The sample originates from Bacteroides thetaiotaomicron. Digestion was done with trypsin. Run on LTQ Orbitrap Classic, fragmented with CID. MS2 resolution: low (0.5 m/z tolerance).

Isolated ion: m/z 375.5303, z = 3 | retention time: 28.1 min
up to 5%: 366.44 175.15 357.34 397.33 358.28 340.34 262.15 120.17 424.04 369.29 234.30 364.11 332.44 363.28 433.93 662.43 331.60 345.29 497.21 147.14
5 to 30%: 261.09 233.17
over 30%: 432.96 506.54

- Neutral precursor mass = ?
  1123.569 Da, found by subtracting 1.00728 from the m/z and multiplying the difference by 3.

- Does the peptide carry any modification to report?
  No, none.

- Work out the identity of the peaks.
  662.43 (y6) | 432.96 (y8++ +AM) | 506.54 (y9++ +F) | 261.09 (b2 +IF) | 233.17 (a2) | 120.17 (Imm-F)

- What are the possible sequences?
  IFAMNESGKK, confident, 99%

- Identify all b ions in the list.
  b2.

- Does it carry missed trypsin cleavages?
  1: after K9.

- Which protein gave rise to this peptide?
  Small ribosomal subunit protein uS19 (rpsS, Q8A480), residues 19 to 28.

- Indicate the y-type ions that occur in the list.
  y6, y8 and y9.